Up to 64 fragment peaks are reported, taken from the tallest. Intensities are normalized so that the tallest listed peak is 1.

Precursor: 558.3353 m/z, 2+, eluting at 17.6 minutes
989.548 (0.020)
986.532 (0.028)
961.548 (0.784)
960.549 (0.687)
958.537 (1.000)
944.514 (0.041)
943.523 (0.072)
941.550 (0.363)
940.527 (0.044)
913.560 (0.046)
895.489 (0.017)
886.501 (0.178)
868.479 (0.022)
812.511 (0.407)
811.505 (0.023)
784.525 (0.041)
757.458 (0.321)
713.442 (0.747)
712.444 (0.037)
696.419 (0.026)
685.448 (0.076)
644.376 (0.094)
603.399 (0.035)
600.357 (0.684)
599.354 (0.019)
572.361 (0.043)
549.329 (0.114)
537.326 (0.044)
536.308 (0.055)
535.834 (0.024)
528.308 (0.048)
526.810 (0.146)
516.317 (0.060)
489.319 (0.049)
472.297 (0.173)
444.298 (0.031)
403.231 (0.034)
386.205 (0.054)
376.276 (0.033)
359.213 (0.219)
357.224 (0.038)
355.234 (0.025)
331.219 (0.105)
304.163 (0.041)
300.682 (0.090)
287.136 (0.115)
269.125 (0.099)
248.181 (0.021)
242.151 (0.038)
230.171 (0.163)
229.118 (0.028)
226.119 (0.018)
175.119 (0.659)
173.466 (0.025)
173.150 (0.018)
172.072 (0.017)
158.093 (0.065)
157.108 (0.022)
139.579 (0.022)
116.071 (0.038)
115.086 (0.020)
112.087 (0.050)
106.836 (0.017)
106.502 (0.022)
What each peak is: immonium R-NH3 (112.087), y(1)-H2O (157.108), y(1)-NH3 (158.093), y(1) (175.119), int. VE (229.118), cleaved tag (230.171), int. LQ (242.151), y(2)-NH3 (287.136), y(2) (304.163), a(1) (331.219), int. LQL (355.234), b(1) (359.213), y(3)-NH3 (386.205), y(3) (403.231), b(2) (472.297), y(4) (516.317), precursor-H2O++ (549.329), a(3) (572.361), b(3) (600.357), y(5) (644.376), a(4) (685.448), b(4)-NH3 (696.419), b(4) (713.442), y(6) (757.458), b(5) (812.511), a(6) (913.560), b(6) (941.550)
Proposed sequence: (tmt)-ELQLVER [high]
Modified residues: a TMT 6/10/11-plex tag on the N-terminus | Error: +1.0 ppm | Source protein: Protein kinase domain-containing protein (CHLRE_03g168150v5, A0A2K3DWW9) | Protein positions: 162-168 | Protein's organism: Chlamydomonas reinhardtii | Measured neutral mass: 1114.656 Da

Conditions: Species of origin: Chlamydomonas reinhardtii. The sample: material: extracellular vesicles from culture medium. Protease for the digest: trypsin. Recorded with HCD fragmentation (instrument: Orbitrap Fusion).